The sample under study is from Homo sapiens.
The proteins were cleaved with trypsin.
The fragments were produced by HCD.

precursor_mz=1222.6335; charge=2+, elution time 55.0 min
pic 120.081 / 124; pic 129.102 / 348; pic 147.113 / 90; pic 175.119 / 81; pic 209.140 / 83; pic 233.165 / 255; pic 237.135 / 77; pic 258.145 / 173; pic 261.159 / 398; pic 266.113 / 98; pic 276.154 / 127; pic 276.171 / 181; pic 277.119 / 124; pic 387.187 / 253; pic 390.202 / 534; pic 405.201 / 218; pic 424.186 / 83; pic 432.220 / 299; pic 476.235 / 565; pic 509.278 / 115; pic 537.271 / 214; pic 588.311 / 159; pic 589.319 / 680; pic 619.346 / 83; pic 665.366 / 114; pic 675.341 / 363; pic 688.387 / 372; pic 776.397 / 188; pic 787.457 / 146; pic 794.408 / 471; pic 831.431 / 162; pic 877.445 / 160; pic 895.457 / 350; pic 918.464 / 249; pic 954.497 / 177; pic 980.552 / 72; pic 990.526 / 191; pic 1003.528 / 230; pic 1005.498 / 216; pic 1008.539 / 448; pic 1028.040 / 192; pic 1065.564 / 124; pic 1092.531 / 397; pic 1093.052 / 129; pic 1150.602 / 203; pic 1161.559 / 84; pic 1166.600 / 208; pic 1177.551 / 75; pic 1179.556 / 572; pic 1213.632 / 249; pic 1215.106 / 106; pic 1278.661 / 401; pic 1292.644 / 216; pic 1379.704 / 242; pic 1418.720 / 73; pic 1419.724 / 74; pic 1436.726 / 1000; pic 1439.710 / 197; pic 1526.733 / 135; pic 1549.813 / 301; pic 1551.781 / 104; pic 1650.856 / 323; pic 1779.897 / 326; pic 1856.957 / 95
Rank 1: IFEFKETLGTGAFSEVVLAEEK, very strong, 99%
Monoisotopic mass: 2443.2523 Da
Intensity explained: 73%
Bond coverage: 18 of 21
From protein: Calcium/calmodulin-dependent protein kinase type 1D (CAMK1D, Q8IU85)
Location: 22-43
Taxon: Homo sapiens
Order taken from the database: I1-F2, G11-A12, S14-E15
Explained peaks: 120.081 is immonium F, 129.102 is y1-H2O, 147.113 is y1, 233.165 is a2, 258.145 is y2-H2O, 261.159 is b2, 276.154 is y2, 276.171 is internal FK, 277.119 is internal FE, 387.187 is y3-H2O, 390.202 is b3, 405.201 is y3, 424.186 is internal FEF, 476.235 is y4, 509.278 is a4, 537.271 is b4, 589.319 is y5, 665.366 is b5, 688.387 is y6, 776.397 is b6-H2O, 787.457 is y7, 794.408 is b6, 877.445 is b7-H2O, 895.457 is b7, 954.497 is y18^2, 990.526 is b8-H2O, 1003.528 is y9, 1008.539 is b8, 1028.040 is y19^2, 1065.564 is b9, 1150.602 is y10, 1166.600 is b10, 1213.632 is precursor-H2O^2, 1278.661 is y12, 1379.704 is y13, 1418.720 is y14-H2O, 1419.724 is y14-H2O iso1, 1436.726 is y14, 1549.813 is y15, 1650.856 is y16, 1779.897 is y17